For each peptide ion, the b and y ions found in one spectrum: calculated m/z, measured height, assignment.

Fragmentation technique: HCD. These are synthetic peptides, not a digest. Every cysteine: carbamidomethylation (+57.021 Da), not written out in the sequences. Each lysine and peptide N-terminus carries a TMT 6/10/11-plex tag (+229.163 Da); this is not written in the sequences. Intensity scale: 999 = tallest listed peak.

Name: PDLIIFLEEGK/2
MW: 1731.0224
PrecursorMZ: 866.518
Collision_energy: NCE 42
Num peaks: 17
327.223 10 b(1)
376.276 100 y(1)
433.297 280 y(2)
442.250 999 b(2)
555.334 480 b(3)
562.340 130 y(3)
668.418 350 b(4)
691.382 80 y(4)
781.502 180 b(5)
804.466 80 y(5)
928.570 90 b(6)
951.535 100 y(6)
1041.655 30 b(7)
1064.619 60 y(7)
1170.697 20 b(8)
1177.703 20 y(8)
1290.787 10 y(9)

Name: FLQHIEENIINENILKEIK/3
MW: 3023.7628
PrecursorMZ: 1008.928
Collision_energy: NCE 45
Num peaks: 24
376.276 240 y(1)
377.239 509 b(1)
378.224 320 b(4)++
434.766 90 b(5)++
488.334 10 y(4)++
489.360 130 y(2)
490.323 410 b(2)
499.287 190 b(6)++
544.876 20 y(5)++
563.808 110 b(7)++
618.381 999 b(3)
620.830 220 b(8)++
677.372 30 b(9)++
755.440 450 b(4)
868.524 120 b(5)
975.660 90 y(4)
997.567 100 b(6)
1088.744 70 y(5)
1126.609 50 b(7)
1201.828 10 y(6)
1240.652 100 b(8)
1315.871 20 y(7)
1353.736 20 b(9)
1558.957 10 y(9)

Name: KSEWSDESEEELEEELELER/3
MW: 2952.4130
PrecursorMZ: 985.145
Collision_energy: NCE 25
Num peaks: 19
175.119 310 y(1)
546.288 180 y(4)
596.324 619 b(6)++
659.372 370 y(5)
660.845 250 b(7)++
768.883 669 b(9)++
788.415 210 y(6)
833.404 509 b(10)++
897.925 999 b(11)++
917.457 390 y(7)
954.467 869 b(12)++
1018.989 559 b(13)++
1046.500 539 y(8)
1083.510 480 b(14)++
1148.031 539 b(15)++
1159.584 280 y(9)
1269.095 360 b(17)++
1288.627 320 y(10)
1417.669 230 y(11)

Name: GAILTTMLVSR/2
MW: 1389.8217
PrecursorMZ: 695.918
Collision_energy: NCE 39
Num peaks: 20
175.119 999 y(1)
262.151 250 y(2)
287.192 450 b(1)
358.229 989 b(2)
361.219 130 y(3)
471.313 879 b(3)
474.303 90 y(4)
584.397 519 b(4)
605.344 140 y(5)
685.445 380 b(5)
706.392 170 y(6)
786.492 739 b(6)
807.439 340 y(7)
917.533 629 b(7)
920.523 430 y(8)
1030.617 370 b(8)
1033.607 240 y(9)
1104.645 170 y(10)
1129.685 110 b(9)
1216.717 160 b(10)

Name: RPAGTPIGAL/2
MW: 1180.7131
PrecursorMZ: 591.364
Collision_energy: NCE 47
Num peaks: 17
132.102 999 y(1)
203.139 325 y(2)
260.160 46 y(3)
356.719 488 b(5)++
373.245 23 y(4)
386.271 720 b(1)
405.245 767 b(6)++
461.787 302 b(7)++
470.297 70 y(5)
490.298 302 b(8)++
525.817 23 b(9)++
554.361 46 b(3)
611.383 163 b(4)
712.430 256 b(5)
809.483 70 b(6)
922.567 23 b(7)
979.589 93 b(8)

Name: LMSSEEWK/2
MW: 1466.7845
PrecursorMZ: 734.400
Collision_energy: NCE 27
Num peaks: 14
343.254 999 b(1)
376.276 589 y(1)
474.295 629 b(2)
561.327 260 b(3)
562.355 699 y(2)
648.359 140 b(4)
691.398 390 y(3)
777.401 370 b(5)
820.440 170 y(4)
906.444 629 b(6)
907.472 400 y(5)
994.504 420 y(6)
1092.523 200 b(7)
1125.545 609 y(7)

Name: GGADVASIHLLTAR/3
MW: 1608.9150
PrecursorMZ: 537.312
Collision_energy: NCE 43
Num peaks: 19
175.119 220 y(1)
246.156 50 y(2)
287.192 80 b(1)
344.213 30 b(2)
347.204 70 y(3)
355.719 120 y(6)++
415.250 90 b(3)
460.288 330 y(4)
519.282 20 b(9)++
530.277 999 b(4)
573.372 400 y(5)
629.346 330 b(5)
700.383 230 b(6)
710.431 220 y(6)
787.415 220 b(7)
823.515 30 y(7)
900.499 40 b(8)
910.547 50 y(8)
981.584 30 y(9)

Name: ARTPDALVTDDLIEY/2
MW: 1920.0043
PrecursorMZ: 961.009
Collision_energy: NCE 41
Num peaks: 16
182.081 90 y(1)
301.207 30 b(1)
457.308 50 b(2)
477.782 320 b(7)++
527.316 260 b(8)++
558.356 20 b(3)
577.840 70 b(9)++
635.354 260 b(10)++
692.867 999 b(11)++
749.409 40 b(12)++
770.436 220 b(5)
841.473 70 b(6)
954.557 120 b(7)
1053.625 40 b(8)
1269.700 40 b(10)
1384.727 130 b(11)

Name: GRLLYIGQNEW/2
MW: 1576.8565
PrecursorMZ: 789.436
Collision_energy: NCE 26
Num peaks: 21
205.097 30 y(1)
334.140 20 y(2)
416.766 10 b(5)++
443.293 20 b(2)
448.183 30 y(3)
473.308 60 b(6)++
501.819 20 b(7)++
556.377 10 b(3)
565.848 80 b(8)++
622.869 180 b(9)++
633.263 30 y(5)
669.461 70 b(4)
687.391 999 b(10)++
746.347 30 y(6)
832.524 70 b(5)
909.410 20 y(7)
945.608 90 b(6)
1002.630 30 b(7)
1130.688 60 b(8)
1244.731 40 b(9)
1373.774 40 b(10)